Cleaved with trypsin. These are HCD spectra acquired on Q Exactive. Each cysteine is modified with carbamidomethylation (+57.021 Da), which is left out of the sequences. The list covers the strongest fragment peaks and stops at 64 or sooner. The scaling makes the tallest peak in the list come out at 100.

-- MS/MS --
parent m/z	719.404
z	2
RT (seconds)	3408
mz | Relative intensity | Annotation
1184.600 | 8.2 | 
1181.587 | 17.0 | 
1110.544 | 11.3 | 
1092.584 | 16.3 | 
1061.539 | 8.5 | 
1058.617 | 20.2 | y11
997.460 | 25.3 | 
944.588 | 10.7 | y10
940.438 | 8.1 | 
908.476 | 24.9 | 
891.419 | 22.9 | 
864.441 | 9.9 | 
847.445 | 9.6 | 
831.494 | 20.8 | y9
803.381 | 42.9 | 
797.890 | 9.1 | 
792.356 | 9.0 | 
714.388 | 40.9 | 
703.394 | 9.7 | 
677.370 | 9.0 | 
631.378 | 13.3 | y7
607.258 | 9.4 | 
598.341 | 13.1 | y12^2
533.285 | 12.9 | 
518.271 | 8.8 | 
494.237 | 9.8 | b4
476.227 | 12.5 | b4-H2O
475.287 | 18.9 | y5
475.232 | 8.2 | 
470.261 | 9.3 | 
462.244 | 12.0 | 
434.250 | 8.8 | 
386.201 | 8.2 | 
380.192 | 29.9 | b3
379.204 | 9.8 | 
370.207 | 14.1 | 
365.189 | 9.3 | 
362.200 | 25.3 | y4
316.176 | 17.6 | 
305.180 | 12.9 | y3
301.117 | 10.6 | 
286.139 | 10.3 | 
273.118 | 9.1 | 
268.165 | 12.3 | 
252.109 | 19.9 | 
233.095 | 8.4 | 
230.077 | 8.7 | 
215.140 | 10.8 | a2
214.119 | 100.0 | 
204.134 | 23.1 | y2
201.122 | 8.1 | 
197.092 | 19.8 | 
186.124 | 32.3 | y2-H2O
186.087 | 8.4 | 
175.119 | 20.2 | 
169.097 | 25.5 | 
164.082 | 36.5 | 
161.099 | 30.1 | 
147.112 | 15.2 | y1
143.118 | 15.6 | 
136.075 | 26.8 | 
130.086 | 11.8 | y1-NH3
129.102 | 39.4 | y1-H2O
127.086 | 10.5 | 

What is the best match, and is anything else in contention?
ELHNLTVGVIGTGK
Probability correct: 99%

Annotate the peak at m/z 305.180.
m/z 305.180 represents y3, namely the last 3 residues (TGK), charge 1+.

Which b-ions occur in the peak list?
b3 and b4.

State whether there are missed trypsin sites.
Count: 0.